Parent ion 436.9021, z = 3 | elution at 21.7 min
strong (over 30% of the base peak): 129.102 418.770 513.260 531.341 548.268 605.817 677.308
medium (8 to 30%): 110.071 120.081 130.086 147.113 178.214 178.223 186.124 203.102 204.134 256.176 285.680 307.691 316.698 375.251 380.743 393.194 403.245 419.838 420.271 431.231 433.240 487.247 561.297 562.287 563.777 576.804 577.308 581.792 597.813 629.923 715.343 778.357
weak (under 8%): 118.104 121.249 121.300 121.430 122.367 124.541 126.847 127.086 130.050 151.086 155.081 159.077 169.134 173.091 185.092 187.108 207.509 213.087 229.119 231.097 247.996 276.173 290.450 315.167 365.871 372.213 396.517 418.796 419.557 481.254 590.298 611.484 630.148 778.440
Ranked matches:
1. RVFKTEDTQGK (almost certain)
Monoisotopic mass: 1307.6834 Da | Precursor error: +0.8 ppm | Matched intensity: 44% | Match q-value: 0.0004 | Taxon: Homo sapiens | Order taken from the database: T8-Q9
Annotation: b2-NH3++ 120.081 | y1-H2O 129.102 | y1-NH3 130.086 | y1 147.113 | y2-H2O 186.124 | y2-NH3 187.108 | y2 204.134 | b2 256.176 | b5-H2O++ 307.691 | y3-NH3 315.167 | b5++ 316.698 | b6-H2O++ 372.213 | a3 375.251 | b3 403.245 | y4 433.240 | b4 531.341 | y5 548.268 | y10++ 576.804 | b10++ 581.792 | y6 677.308 | y7 778.357

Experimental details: Taxon: Homo sapiens. Sample details: extract: HLA-I bound peptides (immunoprecipitation). Digestion enzyme: none used. Instrument = Orbitrap Fusion Lumos; fragmentation = HCD.